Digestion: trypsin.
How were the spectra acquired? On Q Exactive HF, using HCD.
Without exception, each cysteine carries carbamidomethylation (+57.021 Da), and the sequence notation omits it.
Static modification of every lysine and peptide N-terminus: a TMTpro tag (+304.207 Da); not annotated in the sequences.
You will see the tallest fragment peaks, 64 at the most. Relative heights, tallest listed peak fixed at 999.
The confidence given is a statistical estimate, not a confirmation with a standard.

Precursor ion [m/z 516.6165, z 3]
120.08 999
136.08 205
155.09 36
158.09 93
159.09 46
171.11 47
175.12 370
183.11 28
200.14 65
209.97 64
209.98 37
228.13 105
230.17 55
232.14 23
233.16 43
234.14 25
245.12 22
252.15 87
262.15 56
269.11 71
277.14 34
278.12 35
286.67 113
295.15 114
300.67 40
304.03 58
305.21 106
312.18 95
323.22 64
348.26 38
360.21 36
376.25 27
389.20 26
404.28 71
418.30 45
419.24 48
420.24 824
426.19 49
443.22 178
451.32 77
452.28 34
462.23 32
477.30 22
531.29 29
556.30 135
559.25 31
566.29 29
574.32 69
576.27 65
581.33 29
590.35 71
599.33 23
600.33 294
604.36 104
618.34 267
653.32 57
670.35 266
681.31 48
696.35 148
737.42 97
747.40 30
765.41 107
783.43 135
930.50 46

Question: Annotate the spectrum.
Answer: y1 at 175.12, y2 at 312.18, y3 at 443.22, y4 at 556.30, y5 at 670.35, y6 at 783.43, y7 at 930.50, b1 at 420.24, b3 at 618.34, b4 at 765.41, y1-NH3 at 158.09, y2-NH3 at 295.15, y3-NH3 at 426.19, y5-NH3 at 653.32, b3-H2O at 600.33, b4-H2O at 747.40, a3 at 590.35, a4 at 737.42, internal-LN-CO at 200.14, internal-LN at 228.13, internal-MH at 269.11, Imm-F at 120.08, intact tag at 305.21

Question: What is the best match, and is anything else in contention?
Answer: DPTFLNLMHR
P(correct): 99%

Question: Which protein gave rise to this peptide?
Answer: Cytochrome P450 2C11 (Cyp2c11, P08683), residues 191 to 200.